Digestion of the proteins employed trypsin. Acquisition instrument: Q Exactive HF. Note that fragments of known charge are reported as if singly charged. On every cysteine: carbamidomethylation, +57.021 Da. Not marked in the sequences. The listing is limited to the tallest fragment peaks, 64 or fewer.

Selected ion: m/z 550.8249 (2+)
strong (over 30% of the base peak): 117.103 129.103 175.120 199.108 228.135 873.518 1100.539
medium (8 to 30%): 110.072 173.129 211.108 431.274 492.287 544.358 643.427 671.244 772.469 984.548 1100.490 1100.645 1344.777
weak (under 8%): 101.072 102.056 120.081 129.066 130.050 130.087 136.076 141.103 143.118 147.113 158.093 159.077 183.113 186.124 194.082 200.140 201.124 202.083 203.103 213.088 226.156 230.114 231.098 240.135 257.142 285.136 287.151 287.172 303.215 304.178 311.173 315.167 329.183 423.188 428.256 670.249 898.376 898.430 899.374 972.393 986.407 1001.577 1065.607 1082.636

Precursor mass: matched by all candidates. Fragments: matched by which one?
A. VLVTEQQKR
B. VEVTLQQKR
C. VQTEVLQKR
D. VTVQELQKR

C, i.e. VQTEVLQKR. b and y ions matched to peaks: 4 for A, 4 for B, 10 for C and 7 for D.

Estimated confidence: 99%
Explained peaks: {"101.072": "Imm-Q", "102.056": "Imm-E", "158.093": "y1-NH3", "175.120": "y1", "200.140": "a2", "203.103": "internal-TE-CO", "211.108": "b2-NH3", "213.088": "internal-TE-H2O", "228.135": "b2", "230.114": "internal-QT", "231.098": "internal-TE", "303.215": "y2", "311.173": "b3-H2O", "329.183": "b3", "428.256": "y7-H2O 2+", "431.274": "y3", "492.287": "y8-H2O 2+", "544.358": "y4", "643.427": "y5", "772.469": "y6", "873.518": "y7", "984.548": "y8-NH3", "1001.577": "y8", "1100.645": "prec"}